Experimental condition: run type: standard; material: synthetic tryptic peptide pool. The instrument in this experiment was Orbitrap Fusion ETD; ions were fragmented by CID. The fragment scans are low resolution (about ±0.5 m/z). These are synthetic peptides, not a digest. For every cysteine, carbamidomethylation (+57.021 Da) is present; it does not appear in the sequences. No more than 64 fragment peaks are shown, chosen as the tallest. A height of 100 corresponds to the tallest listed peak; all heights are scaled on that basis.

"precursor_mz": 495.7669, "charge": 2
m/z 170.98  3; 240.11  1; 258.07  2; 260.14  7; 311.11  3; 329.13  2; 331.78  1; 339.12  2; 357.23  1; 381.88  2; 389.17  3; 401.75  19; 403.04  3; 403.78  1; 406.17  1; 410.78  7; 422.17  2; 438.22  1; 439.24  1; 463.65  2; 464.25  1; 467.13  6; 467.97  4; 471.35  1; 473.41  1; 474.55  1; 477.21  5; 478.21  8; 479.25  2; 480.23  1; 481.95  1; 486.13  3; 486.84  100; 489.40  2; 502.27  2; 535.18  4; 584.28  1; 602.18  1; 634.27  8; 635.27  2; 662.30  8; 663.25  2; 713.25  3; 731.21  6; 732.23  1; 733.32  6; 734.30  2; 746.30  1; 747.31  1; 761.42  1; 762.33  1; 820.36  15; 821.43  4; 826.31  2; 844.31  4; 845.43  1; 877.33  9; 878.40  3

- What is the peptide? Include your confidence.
  LGSACIEIK
Conf.: 0.99
Competing matches: n/a

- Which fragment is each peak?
  y2 (260.14), y3 (389.17), y4 (502.27), y5 (662.30), y6 (733.32), y7 (820.36), y7^2+ (410.78), y8 (877.33), b2 (170.98), b3 (258.07), b7 (731.21), b8 (844.31), y7-H2O^2+ (401.75), b4-H2O (311.11), b7-H2O (713.25), b8-H2O (826.31), precursor-H2O^2+ (486.84), y5 M+1 (663.25), b7 M+1 (732.23), y6 M+1 (734.30), y7 M+1 (821.43), b8 M+1 (845.43), y8 M+1 (878.40)

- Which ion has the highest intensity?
  m/z 486.84 is precursor-H2O^2+: the whole peptide after loss of water.

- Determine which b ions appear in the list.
  b2, b3, b7 and b8.

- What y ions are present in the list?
  y2, y3, y4, y5, y6, y7 and y8.

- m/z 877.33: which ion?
  Identity of m/z 877.33: y8 - the last 8 residues (GSACIEIK), charge 1+.